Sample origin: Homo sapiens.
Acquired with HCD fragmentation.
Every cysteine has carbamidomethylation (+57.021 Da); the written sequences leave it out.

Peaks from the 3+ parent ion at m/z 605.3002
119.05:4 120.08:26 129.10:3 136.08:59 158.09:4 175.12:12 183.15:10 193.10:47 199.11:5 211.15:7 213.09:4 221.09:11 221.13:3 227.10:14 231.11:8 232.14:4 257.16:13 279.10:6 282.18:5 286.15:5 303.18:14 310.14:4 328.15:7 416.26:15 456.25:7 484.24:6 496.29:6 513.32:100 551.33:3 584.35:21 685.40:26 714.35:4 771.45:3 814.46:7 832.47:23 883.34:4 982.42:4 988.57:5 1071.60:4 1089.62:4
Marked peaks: 175.12: y(1) +R, 232.14: y(2) +G, 303.18: y(3) +A, 416.26: y(4) +L, 513.32: y(5) +P, 257.16: y(5) 2+, 584.35: y(6) +A, 685.40: y(7) +T, 832.47: y(8) +F, 1089.62: y(11) +TGV, 221.09: b(2) +GY, 883.34: b(8), 982.42: b(9) +V, 158.09: y(1)-NH3, 286.15: y(3)-NH3, 496.29: y(5)-NH3, 814.46: y(8)-H2O, 1071.60: y(11)-H2O, 193.10: a(2), 183.15: internal PL-CO, 199.11: internal PE-CO, 211.15: internal PL, 213.09: internal DP, 227.10: internal PE, 279.10: internal YD, 282.18: internal APL, 310.14: internal PET-H2O, 328.15: internal PET, 484.24: internal PETGV, 120.08: imm F, 136.08: imm Y
What it could be:
1) GYYDPETGVFTAPLAGR: 99%
Monoisotopic mass: 1812.8683 Da; Precursor error: +5.8 ppm; Source protein: EMILIN-1 (EMILIN1, Q9Y6C2); Neutral mass: 1812.879 Da; Order not fixed by the main ion series: G1-Y2, Y3-E6, T7-G8